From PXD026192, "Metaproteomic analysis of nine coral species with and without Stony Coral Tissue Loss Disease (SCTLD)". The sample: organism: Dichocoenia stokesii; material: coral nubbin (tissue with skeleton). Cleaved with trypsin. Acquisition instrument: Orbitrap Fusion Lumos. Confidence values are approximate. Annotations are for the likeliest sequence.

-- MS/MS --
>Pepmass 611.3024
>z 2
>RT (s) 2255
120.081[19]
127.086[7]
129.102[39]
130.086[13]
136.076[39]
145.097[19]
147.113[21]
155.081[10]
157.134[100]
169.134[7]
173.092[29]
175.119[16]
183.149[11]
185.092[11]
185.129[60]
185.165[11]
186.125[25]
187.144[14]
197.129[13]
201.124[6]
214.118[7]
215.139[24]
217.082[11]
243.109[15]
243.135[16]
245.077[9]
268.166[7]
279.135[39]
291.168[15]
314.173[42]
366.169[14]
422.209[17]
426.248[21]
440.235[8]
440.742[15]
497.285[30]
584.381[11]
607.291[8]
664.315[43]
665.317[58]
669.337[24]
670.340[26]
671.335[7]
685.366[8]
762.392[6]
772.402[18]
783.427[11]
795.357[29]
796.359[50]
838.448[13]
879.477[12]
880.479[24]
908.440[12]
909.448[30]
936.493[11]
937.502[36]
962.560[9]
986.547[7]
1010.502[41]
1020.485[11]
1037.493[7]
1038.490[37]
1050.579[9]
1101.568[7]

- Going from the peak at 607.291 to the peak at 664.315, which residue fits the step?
  The distance between the peaks is 57.024, which fits the residue mass of glycine (G), 57.021.

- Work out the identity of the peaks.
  {"y1-H2O": 129.102, "y1-NH3": 130.086, "y1": 147.113, "a2": 157.134, "b2": 185.129, "GGQ internal": 243.109, "y3": 291.168, "b3": 314.173, "y4": 422.209, "y6": 607.291, "y7": 664.315, "y8": 795.357, "y9": 908.440, "y10": 1037.493}

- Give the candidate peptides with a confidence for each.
  AIELMGGQMGSK (prob. 99%)

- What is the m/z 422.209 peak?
  Identity of m/z 422.209: y4 - the last 4 residues (MGSK), charge 1+.

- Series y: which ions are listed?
  y1, y3, y4, y6, y7, y8, y9 and y10.

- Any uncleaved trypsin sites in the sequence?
  Zero.